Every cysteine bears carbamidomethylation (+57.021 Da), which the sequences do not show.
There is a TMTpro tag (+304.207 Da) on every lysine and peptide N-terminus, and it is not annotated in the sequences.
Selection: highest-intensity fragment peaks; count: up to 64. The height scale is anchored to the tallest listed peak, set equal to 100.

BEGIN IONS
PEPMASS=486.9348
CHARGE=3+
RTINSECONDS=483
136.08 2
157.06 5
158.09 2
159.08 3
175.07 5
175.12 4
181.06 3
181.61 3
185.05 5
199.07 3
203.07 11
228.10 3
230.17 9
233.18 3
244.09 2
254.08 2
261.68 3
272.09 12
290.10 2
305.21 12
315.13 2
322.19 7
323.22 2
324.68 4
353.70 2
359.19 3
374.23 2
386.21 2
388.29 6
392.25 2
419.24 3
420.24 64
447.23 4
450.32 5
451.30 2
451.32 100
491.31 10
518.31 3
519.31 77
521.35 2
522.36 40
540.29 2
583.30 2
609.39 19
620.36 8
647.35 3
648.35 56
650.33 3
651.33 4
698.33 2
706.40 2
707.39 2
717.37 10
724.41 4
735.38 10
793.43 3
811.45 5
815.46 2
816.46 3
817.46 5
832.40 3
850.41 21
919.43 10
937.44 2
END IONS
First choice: DVESDSAK
Posterior probability: 99%
Intensity explained: 81%
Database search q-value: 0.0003
Fragment assignments:
451.32  y1
519.31  b2
420.24  b1
648.35  b3
522.36  y2
850.41  b5
609.39  y3
272.09  internal-SDS-18
305.21  cleaved tag
203.07  internal-SD
735.38  b4
717.37  b4-18
919.43  b6-18
491.31  a2
620.36  a3
811.45  y5
185.05  internal-SD-18
175.07  internal-SD-28
724.41  y4
159.08  internal-SA
261.68  y2^2
832.40  b5-18
793.43  y5-18
290.10  internal-SDS
707.39  y4-17
937.44  b6
706.40  y4-18
392.25  a1
353.70  y4-18^2

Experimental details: Species: Homo sapiens. Sample conditions: material: Merkel cell carcinoma cells. The sample was digested using trypsin. Mass spectrometer: Orbitrap Eclipse. Fragmentation method: HCD.